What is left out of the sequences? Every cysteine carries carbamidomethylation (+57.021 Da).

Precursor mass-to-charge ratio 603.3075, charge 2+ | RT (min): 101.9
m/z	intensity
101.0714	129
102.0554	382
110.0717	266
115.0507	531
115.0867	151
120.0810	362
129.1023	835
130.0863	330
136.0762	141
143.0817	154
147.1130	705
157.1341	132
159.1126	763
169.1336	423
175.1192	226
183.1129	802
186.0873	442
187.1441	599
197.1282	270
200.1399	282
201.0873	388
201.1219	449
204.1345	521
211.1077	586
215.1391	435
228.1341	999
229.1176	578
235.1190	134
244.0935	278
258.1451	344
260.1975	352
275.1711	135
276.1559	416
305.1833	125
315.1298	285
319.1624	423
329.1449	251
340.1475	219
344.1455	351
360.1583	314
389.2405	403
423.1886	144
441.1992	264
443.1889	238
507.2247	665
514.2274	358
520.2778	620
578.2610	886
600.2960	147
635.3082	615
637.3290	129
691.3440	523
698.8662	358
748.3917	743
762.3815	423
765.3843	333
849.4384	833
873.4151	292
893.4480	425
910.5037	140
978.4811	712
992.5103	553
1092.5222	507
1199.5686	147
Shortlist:
#1 LNETLDMLEK (99%)
Mods: none; Monoisotopic mass: 1204.6009 Da; Bonds covered: 9 of 9; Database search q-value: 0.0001; Neutral mass: 1204.600 Da
Identified fragments: 228.1341 b2; 129.1023 y1-H2O; 849.4384 y7; 748.3917 y6; 978.4811 y8; 147.1130 y1; 520.2778 y4; 635.3082 y5; 211.1077 b2-NH3; 1092.5222 y9; 276.1559 y2; 389.2405 y3; 102.0554 imm(E); 258.1451 y2-H2O; 130.0863 y1-NH3; 360.1583 int. LDM; 200.1399 a2; 441.1992 b4-NH3; 340.1475 b3-NH3

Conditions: The protease here was trypsin. Measured on Q Exactive.